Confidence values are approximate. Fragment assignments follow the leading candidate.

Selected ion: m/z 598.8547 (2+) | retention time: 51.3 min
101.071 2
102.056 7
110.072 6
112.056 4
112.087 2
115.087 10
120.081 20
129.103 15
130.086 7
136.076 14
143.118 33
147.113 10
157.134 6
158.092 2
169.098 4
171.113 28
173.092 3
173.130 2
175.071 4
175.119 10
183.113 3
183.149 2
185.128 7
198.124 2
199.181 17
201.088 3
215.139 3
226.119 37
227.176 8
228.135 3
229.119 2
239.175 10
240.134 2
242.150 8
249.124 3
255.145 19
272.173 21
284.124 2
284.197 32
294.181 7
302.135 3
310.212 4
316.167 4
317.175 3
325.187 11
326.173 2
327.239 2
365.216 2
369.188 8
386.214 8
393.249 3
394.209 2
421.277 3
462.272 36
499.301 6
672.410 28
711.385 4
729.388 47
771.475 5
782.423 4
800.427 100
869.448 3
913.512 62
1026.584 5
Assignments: 102.056 E immonium; 112.087 R-NH3 immonium; 143.118 a2; 157.134 int LA-CO; 158.092 y1-NH3; 171.113 b2; 173.092 int AE-CO; 175.119 y1; 185.128 int LA; 199.181 int LL-CO; 201.088 int AE; 215.139 int TL; 227.176 int LL; 228.135 int LN; 255.145 y2-NH3; 272.173 y2; 284.124 int AET-H2O; 284.197 b3; 302.135 int AET; 325.187 int LNP; 369.188 y3-NH3; 386.214 y3; 499.301 y4; 711.385 y6-H2O; 729.388 y6; 782.423 y7-H2O; 800.427 y7; 913.512 y8; 1026.584 y9
Match: GLLLAETLNPR
Confidence: 0.99
Competing matches: none in contention
PTMs: none
Precursor mass error: +2.0 ppm
Protein match: TPR protein (TPE_2785, S5ZRD0)
Position in protein: 119-129

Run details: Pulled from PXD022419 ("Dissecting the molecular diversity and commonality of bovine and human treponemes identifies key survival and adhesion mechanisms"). Experimental condition: organism: Treponema pedis; material: cell pellet. The sample was digested using trypsin. MS instrument: Q Exactive.